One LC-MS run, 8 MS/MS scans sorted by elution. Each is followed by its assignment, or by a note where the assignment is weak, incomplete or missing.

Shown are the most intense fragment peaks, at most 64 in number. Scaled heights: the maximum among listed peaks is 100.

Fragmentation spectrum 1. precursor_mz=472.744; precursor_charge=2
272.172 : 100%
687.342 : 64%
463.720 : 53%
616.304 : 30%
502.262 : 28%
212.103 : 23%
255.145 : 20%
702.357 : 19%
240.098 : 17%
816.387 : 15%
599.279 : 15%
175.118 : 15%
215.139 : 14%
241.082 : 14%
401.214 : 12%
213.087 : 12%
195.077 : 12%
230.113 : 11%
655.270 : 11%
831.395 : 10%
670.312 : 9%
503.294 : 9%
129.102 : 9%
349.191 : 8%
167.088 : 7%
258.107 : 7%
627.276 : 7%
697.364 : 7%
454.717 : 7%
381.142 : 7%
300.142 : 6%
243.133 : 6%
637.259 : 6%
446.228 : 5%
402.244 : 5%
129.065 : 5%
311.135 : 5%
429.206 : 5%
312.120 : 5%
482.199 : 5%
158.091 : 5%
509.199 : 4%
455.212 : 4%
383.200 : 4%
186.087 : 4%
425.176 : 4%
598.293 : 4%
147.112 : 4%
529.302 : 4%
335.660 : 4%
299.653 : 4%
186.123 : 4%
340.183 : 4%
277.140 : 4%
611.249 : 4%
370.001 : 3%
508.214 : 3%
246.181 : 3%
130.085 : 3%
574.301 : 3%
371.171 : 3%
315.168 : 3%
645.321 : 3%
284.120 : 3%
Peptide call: IEGAQNQGK
P(correct): 0.90
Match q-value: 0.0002
Neutral mass: 943.473 Da
Order taken from the database: N6-G8
Peak labels:
- 702.36: y7
- 215.14: a2
- 831.40: y8
- 129.10: y1-H2O
- 243.13: b2
- 446.23: y4
- 429.21: y4-NH3
- 147.11: y1
- 186.12: y2-H2O
- 130.09: y1-NH3
- 574.30: y5
- 315.17: y3-NH3
- 645.32: y6
Likely also present: QEANTEPR, 2+, precursor 472.73. Ions: y1 175.12, b2 258.11, y2 272.17, y3 401.21, y4 502.26, y5 616.30, y6 687.34

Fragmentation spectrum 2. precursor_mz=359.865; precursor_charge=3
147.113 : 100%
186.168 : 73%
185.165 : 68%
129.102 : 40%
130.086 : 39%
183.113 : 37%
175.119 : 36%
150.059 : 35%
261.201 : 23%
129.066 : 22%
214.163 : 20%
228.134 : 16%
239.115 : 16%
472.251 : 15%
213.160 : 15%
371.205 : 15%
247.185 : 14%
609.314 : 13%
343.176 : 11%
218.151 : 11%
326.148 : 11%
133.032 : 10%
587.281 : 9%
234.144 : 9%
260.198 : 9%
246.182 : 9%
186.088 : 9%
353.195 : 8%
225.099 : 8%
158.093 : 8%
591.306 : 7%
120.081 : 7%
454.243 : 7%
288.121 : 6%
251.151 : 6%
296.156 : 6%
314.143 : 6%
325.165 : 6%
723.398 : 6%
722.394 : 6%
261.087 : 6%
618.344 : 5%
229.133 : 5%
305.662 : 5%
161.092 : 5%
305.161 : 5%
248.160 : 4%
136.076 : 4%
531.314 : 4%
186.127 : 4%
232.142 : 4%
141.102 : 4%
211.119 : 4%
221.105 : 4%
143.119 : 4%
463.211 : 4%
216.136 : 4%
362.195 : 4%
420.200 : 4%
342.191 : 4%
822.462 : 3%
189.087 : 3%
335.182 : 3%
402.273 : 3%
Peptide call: GAGAVIHTHSK
P(correct): 0.99
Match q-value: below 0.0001
Neutral mass: 1076.573 Da
Order taken from the database: G1-A2, A4-V5
Peak labels:
- 147.11: y1
- 129.10: y1-H2O
- 130.09: y1-NH3
- 129.07: b2
- 228.13: internal-GAV
- 239.12: b4-H2O
- 472.25: y4
- 371.21: y3
- 609.31: y5
- 326.15: internal-THS
- 234.14: y2
- 186.09: b3
- 353.20: y3-H2O
- 158.09: a3
- 591.31: y5-H2O
- 454.24: y4-H2O
- 296.16: y5-H2O++
- 722.39: y6
- 305.16: y5++
- 216.14: y2-H2O

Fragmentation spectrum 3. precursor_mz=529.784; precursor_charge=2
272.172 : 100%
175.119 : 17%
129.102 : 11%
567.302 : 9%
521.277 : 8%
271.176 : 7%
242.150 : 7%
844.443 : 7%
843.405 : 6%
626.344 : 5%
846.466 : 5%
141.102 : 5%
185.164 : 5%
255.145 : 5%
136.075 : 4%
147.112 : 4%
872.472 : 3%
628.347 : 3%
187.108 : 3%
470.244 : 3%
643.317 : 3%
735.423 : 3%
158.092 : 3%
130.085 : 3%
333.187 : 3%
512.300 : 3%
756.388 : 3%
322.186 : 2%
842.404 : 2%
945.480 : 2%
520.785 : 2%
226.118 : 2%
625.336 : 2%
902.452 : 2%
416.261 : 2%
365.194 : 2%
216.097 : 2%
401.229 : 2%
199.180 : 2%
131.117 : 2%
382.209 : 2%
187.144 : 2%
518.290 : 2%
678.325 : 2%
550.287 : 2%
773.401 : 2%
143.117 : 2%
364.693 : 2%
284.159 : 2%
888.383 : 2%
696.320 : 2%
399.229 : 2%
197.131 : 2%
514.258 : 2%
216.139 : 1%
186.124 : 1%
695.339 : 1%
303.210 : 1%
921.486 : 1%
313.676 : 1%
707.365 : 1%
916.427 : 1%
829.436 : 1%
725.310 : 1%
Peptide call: REVEELQR
P(correct): 0.90
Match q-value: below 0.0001
Neutral mass: 1057.553 Da
Order taken from the database: V3-E4
Peak labels:
- 175.12: y1
- 521.28: p-NH3++
- 643.32: b5
- 158.09: y1-NH3
- 756.39: b6
- 520.79: p-H2O++
- 902.45: y7
- 416.26: y3
- 773.40: y6
- 399.23: y3-NH3
- 514.26: b4

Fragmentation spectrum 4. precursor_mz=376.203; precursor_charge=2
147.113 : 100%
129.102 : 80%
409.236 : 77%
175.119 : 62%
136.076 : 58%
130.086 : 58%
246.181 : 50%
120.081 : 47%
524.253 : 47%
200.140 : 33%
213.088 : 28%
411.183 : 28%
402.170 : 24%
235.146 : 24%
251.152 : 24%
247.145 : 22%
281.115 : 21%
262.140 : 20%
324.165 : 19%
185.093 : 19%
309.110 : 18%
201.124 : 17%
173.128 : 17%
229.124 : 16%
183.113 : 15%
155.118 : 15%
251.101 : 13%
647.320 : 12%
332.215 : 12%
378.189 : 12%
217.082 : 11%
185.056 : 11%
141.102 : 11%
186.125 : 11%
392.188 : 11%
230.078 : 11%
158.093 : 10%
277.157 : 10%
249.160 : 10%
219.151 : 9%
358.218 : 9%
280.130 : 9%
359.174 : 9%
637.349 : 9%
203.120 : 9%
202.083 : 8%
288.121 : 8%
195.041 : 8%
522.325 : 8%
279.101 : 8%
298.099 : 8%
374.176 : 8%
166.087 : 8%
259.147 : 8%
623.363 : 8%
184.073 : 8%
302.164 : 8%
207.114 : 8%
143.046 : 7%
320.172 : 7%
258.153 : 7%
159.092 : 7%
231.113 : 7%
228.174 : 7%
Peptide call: VTDAFAK
P(correct): 0.50
Neutral mass: 750.391 Da
Peak labels:
- 147.11: y1
- 129.10: y1-H2O
- 130.09: y1-NH3
- 120.08: immonium F
- 200.14: y2-H2O
- 201.12: b2
- 173.13: a2
- 183.11: b2-H2O

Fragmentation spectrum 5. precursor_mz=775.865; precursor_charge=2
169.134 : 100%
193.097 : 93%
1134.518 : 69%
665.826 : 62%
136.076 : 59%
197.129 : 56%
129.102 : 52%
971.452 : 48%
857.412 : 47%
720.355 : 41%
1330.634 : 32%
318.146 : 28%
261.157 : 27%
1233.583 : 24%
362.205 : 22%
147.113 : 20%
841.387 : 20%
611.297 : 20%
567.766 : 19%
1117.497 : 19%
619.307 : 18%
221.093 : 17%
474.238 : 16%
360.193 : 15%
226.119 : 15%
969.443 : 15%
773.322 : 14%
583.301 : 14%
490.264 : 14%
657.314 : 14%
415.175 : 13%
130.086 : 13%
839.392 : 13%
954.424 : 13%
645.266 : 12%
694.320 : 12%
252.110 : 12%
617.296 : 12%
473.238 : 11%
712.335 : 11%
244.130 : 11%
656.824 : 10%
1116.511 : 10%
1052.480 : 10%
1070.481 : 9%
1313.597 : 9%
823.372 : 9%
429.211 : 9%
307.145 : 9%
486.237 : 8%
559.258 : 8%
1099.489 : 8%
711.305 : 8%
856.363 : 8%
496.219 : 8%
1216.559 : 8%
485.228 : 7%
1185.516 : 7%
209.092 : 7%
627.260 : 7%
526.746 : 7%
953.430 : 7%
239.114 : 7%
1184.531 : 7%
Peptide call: GYPVYNHTEQTNK
P(correct): 0.99
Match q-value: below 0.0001
Neutral mass: 1549.715 Da
Order taken from the database: G1-Y2
Peak labels:
- 169.13: internal-PV-CO
- 193.10: a2
- 1134.52: y9
- 665.83: y11++
- 136.08: immonium Y
- 197.13: internal-PV
- 129.10: y1-H2O
- 971.45: y8
- 857.41: y7
- 720.36: y6
- 1330.63: y11
- 318.15: b3
- 261.16: y2
- 1233.58: y10
- 362.21: y3
- 147.11: y1
- 611.30: internal-PVYNH
- 567.77: y9++
- 1117.50: y9-NH3
- 619.31: y5
- 221.09: b2
- 474.24: internal-PVYN
- 360.19: internal-YPV
- 490.26: y4
- 657.31: y11-NH3++
- 415.18: internal-YNH
- 130.09: y1-NH3
- 839.39: y7-H2O
- 954.42: y8-NH3
- 694.32: b6
- 252.11: internal-NH
- 617.30: y10++
- 473.24: y4-NH3
- 244.13: y2-NH3
- 656.82: y11-H2O++
- 1116.51: y9-H2O
- 429.21: y7++
- 486.24: y8++
- 559.26: y9-NH3++
- 496.22: internal-HTEQ
- 1216.56: y10-NH3
- 239.11: internal-HT

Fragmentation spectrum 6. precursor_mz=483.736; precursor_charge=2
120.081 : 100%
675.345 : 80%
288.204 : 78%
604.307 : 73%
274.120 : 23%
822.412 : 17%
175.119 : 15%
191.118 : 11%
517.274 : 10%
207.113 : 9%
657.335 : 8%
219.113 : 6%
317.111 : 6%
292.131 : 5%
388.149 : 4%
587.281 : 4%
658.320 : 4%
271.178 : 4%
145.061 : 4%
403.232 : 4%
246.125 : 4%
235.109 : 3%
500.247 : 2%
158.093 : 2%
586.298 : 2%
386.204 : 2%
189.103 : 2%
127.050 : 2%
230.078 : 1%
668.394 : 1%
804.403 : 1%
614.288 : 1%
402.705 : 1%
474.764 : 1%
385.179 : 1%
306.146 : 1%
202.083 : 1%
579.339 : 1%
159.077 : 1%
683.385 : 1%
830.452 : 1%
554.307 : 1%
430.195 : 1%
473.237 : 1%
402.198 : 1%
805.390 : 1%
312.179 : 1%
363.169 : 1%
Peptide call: GSFASNDIR
P(correct): 0.99
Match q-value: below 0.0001
Neutral mass: 965.457 Da
Order taken from the database: G1-S2
Peak labels:
- 120.08: immonium F
- 675.35: y6
- 288.20: y2
- 604.31: y5
- 274.12: b3-H2O
- 822.41: y7
- 175.12: y1
- 191.12: internal-FA-CO
- 517.27: y4
- 207.11: internal-SF-CO
- 657.34: y6-H2O
- 219.11: internal-FA
- 317.11: internal-SND
- 292.13: b3
- 388.15: internal-ASND
- 587.28: y5-NH3
- 658.32: y6-NH3
- 271.18: y2-NH3
- 145.06: b2
- 403.23: y3
- 235.11: internal-SF
- 500.25: y4-NH3
- 158.09: y1-NH3
- 586.30: y5-H2O
- 386.20: y3-NH3
- 127.05: b2-H2O
- 230.08: internal-ND
- 804.40: y7-H2O
- 402.71: y7-H2O++
- 306.15: internal-SFA
- 202.08: internal-SN
- 159.08: internal-AS
- 430.20: internal-SNDI
- 805.39: y7-NH3
- 363.17: b4

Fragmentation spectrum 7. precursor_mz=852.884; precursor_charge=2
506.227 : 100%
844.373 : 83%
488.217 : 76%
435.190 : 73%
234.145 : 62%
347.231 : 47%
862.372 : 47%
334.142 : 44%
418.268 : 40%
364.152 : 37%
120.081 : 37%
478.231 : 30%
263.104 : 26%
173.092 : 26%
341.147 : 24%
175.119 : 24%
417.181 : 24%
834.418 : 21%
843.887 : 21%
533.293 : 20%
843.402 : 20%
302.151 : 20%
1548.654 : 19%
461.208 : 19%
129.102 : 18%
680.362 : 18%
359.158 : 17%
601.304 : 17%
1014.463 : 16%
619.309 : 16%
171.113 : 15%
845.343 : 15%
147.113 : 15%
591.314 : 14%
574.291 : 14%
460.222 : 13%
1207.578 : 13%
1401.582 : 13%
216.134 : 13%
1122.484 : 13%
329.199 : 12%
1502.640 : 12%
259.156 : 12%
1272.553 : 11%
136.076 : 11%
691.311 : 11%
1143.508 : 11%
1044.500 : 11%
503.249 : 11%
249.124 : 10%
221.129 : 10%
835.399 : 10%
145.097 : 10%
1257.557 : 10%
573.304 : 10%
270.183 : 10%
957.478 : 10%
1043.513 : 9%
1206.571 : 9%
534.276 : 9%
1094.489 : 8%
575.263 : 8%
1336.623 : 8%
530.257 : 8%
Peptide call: RFEEEGNPYYSSAR
P(correct): 0.99
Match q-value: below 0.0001
Neutral mass: 1703.753 Da
Order taken from the database: G6-N7, P8-Y9, Y10-A13
Peak labels:
- 844.37: p-NH3++
- 862.37: b7
- 120.08: immonium F
- 175.12: y1
- 843.89: p-H2O++
- 843.40: y7
- 1548.65: y13
- 1014.46: y9
- 845.34: b7-NH3
- 1401.58: y12
- 1122.48: b9
- 1272.55: y11
- 136.08: immonium Y
- 691.31: b5
- 1143.51: y10
- 1094.49: a9

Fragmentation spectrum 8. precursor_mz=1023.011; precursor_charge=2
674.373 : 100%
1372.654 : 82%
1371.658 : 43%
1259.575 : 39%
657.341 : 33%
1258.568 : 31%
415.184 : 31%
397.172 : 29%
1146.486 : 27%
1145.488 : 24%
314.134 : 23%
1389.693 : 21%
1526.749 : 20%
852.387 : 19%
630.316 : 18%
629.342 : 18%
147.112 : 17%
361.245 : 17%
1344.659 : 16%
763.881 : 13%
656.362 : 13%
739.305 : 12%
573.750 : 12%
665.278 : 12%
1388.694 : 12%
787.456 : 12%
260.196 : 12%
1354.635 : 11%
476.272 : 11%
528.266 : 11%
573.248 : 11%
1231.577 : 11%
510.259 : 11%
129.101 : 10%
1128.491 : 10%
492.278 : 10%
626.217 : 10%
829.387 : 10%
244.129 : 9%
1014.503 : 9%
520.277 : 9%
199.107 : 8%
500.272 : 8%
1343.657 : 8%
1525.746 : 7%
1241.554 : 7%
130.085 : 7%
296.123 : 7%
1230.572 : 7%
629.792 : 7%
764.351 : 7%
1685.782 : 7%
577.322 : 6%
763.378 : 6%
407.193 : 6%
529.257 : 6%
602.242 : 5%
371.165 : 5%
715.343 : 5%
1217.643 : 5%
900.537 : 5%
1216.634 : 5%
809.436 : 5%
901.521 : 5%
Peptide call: KDYLHGDNSDIIPTDTIK
P(correct): 0.99
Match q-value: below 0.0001
Neutral mass: 2044.007 Da
Order taken from the database: K1-D2, G6-D7, N8-D10
Peak labels:
- 674.37: y6
- 1371.66: b12
- 1259.58: b11 iso1
- 657.34: b5
- 1258.57: b11
- 415.18: internal-PTDT
- 1146.49: b10 iso1
- 1145.49: b10
- 314.13: internal-PTD
- 629.34: a5
- 147.11: y1
- 361.25: y3
- 656.36: y6-H2O
- 573.75: b10++ iso1
- 1388.69: y13
- 787.46: y7
- 260.20: y2
- 1354.64: b12-NH3
- 476.27: y4
- 528.27: internal-PTDTI
- 573.25: b10++
- 129.10: y1-H2O
- 829.39: b7
- 244.13: b2
- 1014.50: p-NH3++
- 520.28: b4
- 199.11: internal-PT
- 1343.66: a12
- 1525.75: y14
- 1241.55: b11-NH3
- 130.09: y1-NH3
- 296.12: internal-PTD-H2O
- 1230.57: a11
- 629.79: b11++
- 577.32: y5
- 763.38: y14++
- 407.19: b3
- 1217.64: y11 iso1
- 900.54: y8
- 1216.63: y11

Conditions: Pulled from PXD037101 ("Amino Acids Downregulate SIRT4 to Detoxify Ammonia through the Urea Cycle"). Taxonomy: Mus musculus. Experimental condition: material: liver; extract: carbamyl-lysine peptide immunoenrichment. Proteolytic enzyme: trypsin. Fragment spectra were generated by HCD and measured on Orbitrap Fusion Lumos.